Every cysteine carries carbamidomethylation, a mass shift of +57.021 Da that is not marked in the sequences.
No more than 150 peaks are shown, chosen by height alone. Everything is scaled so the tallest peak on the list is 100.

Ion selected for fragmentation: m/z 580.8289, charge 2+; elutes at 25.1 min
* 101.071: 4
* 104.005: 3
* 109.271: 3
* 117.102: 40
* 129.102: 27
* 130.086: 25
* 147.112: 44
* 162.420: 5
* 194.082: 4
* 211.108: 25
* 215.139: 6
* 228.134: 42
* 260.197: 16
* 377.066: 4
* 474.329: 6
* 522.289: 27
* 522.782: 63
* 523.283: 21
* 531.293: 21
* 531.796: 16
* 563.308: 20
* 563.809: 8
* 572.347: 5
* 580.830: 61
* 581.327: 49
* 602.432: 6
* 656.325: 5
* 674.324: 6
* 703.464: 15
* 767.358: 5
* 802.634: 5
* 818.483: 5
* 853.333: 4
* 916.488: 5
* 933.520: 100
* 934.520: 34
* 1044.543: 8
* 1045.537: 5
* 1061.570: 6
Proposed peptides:
* VQDDTKTLIK: 0.99
Share of listed intensity explained: 84%
Backbone bonds with an ion: 8 of 9
Taxon: Homo sapiens
Peak identities: 933.52 -> y(8), 522.78 -> y(9)-17(2+), 580.83 -> p(2+), 581.33 -> p(2+) isotope, 147.11 -> y(1), 228.13 -> b(2), 934.52 -> y(8) isotope, 129.10 -> y(1)-18, 522.29 -> y(9)-18(2+), 211.11 -> b(2)-17, 130.09 -> y(1)-17, 523.28 -> y(9)-17(2+) isotope, 531.29 -> y(9)(2+), 531.80 -> y(9)(2+) isotope, 260.20 -> y(2), 703.46 -> y(6), 1044.54 -> y(9)-17, 1061.57 -> y(9), 474.33 -> y(4), 602.43 -> y(5), 215.14 -> internal TL, 818.48 -> y(7), 916.49 -> y(8)-17, 101.07 -> Q immonium

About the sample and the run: The sample was taken from Homo sapiens. The proteins had been digested by trypsin. The data were collected using HCD fragmentation.